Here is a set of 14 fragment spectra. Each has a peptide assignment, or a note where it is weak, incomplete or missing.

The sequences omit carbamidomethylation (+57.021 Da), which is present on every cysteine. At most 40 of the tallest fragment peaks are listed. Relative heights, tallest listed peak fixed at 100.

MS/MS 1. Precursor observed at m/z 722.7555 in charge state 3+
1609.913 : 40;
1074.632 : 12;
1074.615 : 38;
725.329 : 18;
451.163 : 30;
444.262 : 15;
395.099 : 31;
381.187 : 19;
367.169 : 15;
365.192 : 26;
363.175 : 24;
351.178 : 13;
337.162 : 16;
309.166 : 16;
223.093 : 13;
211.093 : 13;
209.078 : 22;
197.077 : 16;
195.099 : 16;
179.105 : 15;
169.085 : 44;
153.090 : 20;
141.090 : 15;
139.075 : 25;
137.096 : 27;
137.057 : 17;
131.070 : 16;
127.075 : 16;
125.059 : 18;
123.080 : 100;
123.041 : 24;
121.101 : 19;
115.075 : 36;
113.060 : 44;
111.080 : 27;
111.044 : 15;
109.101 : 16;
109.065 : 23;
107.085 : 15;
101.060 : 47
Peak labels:
y9 1074.632
y14 1609.913
b11-H2O 1074.615
Top candidate: SVVALSPPDLLPVLYLSLNR
Estimated confidence: 0.60

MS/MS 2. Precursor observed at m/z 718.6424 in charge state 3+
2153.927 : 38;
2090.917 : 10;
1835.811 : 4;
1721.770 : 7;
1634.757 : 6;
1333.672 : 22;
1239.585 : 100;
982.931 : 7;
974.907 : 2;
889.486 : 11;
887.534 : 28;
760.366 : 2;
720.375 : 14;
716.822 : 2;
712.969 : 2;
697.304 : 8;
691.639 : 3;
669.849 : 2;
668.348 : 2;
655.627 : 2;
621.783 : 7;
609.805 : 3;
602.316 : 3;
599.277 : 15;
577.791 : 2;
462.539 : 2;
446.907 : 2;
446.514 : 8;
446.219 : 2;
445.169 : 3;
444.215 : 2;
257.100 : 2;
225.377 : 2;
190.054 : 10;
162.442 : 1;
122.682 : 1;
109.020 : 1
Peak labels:
y11^2 602.316
y14^2 760.366
y15 1634.757
y16 1721.770
y17 1835.811
y18^2 982.931
y18^3 655.627
b1 190.054
precursor-NH3^3 712.969
precursor 2153.927
Top candidate: (ac)-M(ox)ENSDSNDKGSDQSAAQRR
Estimated confidence: 0.90
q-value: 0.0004
Taxon: Mus musculus

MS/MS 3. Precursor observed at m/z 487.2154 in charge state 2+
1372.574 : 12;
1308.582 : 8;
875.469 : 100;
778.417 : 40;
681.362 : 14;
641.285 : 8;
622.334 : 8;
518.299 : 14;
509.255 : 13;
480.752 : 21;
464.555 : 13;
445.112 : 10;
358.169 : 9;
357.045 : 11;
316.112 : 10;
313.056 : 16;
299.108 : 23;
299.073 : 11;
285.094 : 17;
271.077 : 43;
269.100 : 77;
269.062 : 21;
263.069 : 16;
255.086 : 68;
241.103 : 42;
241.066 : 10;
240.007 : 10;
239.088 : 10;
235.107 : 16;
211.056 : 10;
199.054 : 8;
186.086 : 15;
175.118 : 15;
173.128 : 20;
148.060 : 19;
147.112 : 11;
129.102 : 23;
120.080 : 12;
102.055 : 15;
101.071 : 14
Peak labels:
y1 148.060
b4 358.169
b7 641.285
y3-NH3 316.112
a1 101.071
immonium E 102.055
Top candidate: QTGAPDAGQE
Estimated confidence: 0.90
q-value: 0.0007
Taxon: Mus musculus

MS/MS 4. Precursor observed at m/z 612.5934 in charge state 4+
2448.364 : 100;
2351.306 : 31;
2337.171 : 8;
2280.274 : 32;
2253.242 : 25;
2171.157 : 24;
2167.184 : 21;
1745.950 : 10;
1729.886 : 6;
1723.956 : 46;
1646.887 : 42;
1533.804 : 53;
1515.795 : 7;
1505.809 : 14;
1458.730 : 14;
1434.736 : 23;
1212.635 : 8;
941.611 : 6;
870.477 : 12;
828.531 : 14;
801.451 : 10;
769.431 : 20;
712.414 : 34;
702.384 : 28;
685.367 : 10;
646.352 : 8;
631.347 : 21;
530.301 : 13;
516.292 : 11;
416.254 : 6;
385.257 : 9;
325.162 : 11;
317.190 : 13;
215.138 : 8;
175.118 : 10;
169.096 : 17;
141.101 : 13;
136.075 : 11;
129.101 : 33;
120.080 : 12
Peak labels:
y1 175.118
y3 317.190
y4 416.254
y5 530.301
y6 631.347
y7 702.384
y8 801.451
b13 1434.736
b14 1533.804
b15 1646.887
b16 1745.950
b11-H2O 1212.635
b14-H2O 1515.795
a2 215.138
a14 1505.809
immonium F 120.080
Top candidate: EITLKGFRNGNFGVLVATNVAAR
Estimated confidence: 0.90
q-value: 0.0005
Taxon: Mus musculus

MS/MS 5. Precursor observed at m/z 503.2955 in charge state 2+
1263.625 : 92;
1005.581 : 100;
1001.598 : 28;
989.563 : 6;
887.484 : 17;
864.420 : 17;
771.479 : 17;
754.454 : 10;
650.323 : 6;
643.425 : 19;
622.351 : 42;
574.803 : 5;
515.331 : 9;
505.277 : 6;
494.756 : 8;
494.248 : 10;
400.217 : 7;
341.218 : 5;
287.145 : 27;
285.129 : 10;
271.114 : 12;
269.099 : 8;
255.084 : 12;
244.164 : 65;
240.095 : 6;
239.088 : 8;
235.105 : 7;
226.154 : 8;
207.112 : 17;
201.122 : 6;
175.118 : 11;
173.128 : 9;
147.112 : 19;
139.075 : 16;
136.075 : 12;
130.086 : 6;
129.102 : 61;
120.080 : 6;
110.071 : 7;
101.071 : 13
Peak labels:
y1 175.118
y4 515.331
y5 643.425
y6 771.479
b2 235.105
y6-NH3 754.454
a2 207.112
precursor 1005.581
immonium Q 101.071
immonium F 120.080
Top candidate: SFQKIQVR
Estimated confidence: 0.90
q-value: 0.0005
Taxon: Homo sapiens

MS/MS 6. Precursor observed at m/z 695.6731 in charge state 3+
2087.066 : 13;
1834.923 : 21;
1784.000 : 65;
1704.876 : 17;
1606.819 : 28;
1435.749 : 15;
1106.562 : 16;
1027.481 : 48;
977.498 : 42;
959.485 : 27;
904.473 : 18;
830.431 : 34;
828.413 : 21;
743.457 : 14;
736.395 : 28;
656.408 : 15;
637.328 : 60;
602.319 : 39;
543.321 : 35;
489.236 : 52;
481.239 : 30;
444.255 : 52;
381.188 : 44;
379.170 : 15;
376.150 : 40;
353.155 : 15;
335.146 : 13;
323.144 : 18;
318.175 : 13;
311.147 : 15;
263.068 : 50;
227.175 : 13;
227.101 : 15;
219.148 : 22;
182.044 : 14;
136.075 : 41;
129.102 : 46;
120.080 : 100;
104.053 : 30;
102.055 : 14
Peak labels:
y3 318.175
y4 481.239
y6 637.328
y7 736.395
y10 1027.481
b2 263.068
b3 376.150
b4 489.236
b5 602.319
b7 828.413
y1-H2O 129.102
immonium E 102.055
immonium M 104.053
immonium Y 136.075
Top candidate: DM(ox)IILPEMVGSM(ox)VGVYNGK
Estimated confidence: 0.99
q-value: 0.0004

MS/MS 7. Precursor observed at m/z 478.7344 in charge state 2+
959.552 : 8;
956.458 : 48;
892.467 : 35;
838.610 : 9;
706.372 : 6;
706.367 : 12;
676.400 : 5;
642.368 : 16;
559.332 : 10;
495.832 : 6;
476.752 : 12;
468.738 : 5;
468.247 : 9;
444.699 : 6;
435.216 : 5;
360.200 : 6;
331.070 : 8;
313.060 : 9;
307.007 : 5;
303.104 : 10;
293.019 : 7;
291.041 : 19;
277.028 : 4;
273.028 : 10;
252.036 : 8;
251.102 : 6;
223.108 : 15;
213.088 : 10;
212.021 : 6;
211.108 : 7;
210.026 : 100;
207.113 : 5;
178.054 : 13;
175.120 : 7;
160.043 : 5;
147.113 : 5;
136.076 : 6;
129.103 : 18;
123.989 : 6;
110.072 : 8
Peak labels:
y1 175.120
y3 360.200
y5 559.332
y6 706.367
y7^2 435.216
b2 251.102
y6-CH4SO 642.368
a2 223.108
precursor 956.458
immonium Y 136.076
Top candidate: SYM(ox)AKGQR
Estimated confidence: 0.90
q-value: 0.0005

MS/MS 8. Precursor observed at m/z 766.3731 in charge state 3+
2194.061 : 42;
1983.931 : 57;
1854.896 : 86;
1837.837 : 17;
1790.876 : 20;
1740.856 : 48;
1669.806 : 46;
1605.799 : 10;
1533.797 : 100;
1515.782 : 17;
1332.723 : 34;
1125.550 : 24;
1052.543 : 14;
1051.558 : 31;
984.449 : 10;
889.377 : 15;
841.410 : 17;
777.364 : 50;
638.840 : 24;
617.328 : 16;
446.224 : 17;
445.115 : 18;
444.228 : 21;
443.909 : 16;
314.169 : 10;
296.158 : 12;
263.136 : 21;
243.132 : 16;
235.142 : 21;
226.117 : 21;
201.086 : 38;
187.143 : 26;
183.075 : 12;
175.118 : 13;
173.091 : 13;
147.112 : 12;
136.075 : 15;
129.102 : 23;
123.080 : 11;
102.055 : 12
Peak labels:
y1 147.112
y15 1669.806
y16 1740.856
y17 1854.896
y18 1983.931
b2 201.086
b3 314.169
y1-H2O 129.102
b2-H2O 183.075
b3-H2O 296.158
a1 102.055
a2 173.091
immonium Y 136.075
Top candidate: EALENANTNTEVLKNM(ox)GYAAK
Estimated confidence: 0.90
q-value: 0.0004

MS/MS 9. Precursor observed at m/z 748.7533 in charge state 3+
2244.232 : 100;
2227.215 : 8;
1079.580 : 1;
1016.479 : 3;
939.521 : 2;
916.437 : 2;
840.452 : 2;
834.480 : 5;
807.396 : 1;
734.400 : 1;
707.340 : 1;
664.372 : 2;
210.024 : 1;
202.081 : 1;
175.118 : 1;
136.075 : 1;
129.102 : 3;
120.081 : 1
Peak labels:
y1 175.118
y6 664.372
y8 834.480
b8 840.452
b9 939.521
b15^2 734.400
b11-H2O 1079.580
precursor 2244.232
immonium F 120.081
Top candidate: (ac)-SSSRPVALVTGANKGIGFAITR
Estimated confidence: 0.90
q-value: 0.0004
Taxon: Mus musculus

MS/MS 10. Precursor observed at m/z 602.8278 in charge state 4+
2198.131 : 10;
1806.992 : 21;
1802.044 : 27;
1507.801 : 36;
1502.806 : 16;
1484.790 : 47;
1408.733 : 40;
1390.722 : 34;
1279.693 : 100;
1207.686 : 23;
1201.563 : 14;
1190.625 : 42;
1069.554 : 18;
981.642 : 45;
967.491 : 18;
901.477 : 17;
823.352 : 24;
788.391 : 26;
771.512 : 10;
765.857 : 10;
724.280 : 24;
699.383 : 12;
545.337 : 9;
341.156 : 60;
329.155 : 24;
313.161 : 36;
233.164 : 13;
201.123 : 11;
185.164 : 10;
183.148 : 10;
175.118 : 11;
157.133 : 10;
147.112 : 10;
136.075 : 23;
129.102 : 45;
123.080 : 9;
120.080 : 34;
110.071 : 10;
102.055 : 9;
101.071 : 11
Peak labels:
y1 175.118
y10 1069.554
y12 1279.693
y13 1408.733
y14 1507.801
b7 788.391
b8 901.477
y13-H2O 1390.722
immonium Q 101.071
immonium E 102.055
Top candidate: KM(ox)GLVDQLVEPLGPGIKSPEER
Estimated confidence: 0.90
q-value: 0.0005
Taxon: Mus musculus

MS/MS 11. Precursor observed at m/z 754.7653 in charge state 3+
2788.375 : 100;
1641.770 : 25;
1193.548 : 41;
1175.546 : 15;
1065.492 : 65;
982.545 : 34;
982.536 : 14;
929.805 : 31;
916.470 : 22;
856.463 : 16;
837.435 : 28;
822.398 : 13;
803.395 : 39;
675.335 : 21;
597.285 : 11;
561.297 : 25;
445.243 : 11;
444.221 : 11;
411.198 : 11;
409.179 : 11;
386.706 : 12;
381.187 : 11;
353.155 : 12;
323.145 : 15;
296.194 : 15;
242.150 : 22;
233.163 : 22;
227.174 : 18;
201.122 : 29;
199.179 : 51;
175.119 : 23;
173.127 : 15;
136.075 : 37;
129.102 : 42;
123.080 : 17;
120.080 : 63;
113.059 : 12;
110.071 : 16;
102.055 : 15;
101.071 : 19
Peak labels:
y1 175.119
y6 675.335
y7 803.395
y8 916.470
b2 201.122
a2 173.127
immonium Q 101.071
immonium E 102.055
Top candidate: ISKLPQPEAVVALLQGVQTDR
Estimated confidence: 0.90
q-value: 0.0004
Taxon: Mus musculus

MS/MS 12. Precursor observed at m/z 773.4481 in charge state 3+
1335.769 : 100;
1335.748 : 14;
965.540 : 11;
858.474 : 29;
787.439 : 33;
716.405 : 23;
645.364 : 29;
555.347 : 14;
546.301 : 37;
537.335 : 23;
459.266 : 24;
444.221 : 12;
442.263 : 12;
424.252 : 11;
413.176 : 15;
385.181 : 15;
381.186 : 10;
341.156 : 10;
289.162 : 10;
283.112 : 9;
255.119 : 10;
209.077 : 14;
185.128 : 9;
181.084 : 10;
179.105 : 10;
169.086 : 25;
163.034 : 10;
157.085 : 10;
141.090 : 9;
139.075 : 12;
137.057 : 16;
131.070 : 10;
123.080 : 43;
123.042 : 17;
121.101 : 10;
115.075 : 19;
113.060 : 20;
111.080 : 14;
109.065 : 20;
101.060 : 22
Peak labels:
y3 289.162
y5 459.266
y6 546.301
y7 645.364
y8 716.405
y9 787.439
y10 858.474
y15 1335.769
b2 185.128
b5 442.263
b6 555.347
b5-H2O 424.252
b6-H2O 537.335
b10-H2O 965.540
Top candidate: ALLGSIPSLMPPGLLAAAVSGLGGR
Estimated confidence: 0.90
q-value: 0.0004
Taxon: Mus musculus

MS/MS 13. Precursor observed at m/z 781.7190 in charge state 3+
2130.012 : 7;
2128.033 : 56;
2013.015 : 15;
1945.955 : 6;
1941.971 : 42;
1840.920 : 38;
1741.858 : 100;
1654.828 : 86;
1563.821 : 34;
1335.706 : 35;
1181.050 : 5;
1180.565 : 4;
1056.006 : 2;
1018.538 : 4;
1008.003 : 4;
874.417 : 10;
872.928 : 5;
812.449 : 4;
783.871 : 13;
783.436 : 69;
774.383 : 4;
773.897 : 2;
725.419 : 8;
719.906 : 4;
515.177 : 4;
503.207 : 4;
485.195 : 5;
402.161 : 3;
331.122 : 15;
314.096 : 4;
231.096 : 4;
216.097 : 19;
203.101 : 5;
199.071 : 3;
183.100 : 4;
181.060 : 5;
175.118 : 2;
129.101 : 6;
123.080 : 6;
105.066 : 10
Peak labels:
y1 175.118
y7 725.419
y8 812.449
y16 1654.828
y17 1741.858
y18 1840.920
y19 1941.971
y20 2013.015
y21 2128.033
b2 216.097
b3 331.122
b4 402.161
b5 503.207
y21-NH3^2 1056.006
b2-NH3 199.071
b3-NH3 314.096
b5-H2O 485.195
Top candidate: SQDATVSPGSEQSEKSPGPIVSR
Estimated confidence: 0.90
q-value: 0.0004
Taxon: Mus musculus

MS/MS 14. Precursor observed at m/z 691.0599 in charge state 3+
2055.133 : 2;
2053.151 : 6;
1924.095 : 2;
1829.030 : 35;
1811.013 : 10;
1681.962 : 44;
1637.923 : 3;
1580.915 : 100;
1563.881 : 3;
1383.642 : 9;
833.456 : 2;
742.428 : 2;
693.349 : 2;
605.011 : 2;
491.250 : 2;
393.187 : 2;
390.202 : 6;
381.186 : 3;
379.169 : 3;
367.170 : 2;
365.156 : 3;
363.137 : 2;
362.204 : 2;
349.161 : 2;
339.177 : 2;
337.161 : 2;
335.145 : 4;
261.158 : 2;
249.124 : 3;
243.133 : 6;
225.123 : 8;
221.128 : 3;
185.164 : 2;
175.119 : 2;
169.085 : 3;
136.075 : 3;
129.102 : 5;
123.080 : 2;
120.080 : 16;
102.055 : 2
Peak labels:
y1 175.119
y13^2 742.428
y14 1580.915
y15 1681.962
y16 1829.030
b2 243.133
b3 390.202
b4 491.250
y14-NH3 1563.881
y16-H2O 1811.013
y17-H2O 1924.095
b2-H2O 225.123
a1 102.055
a3 362.204
internal-FT-CO 221.128
internal-FT 249.124
internal-IF 261.158
immonium F 120.080
Top candidate: (ac)-SIFTPTNQIRLTNVAVVR
Estimated confidence: 0.90
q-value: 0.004

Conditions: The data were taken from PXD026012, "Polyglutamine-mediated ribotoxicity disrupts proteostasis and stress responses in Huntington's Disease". Organisms in this study: Homo sapiens and Mus musculus. The digesting enzyme was trypsin. The software merged each recognised isotope cluster into one peak at charge 1.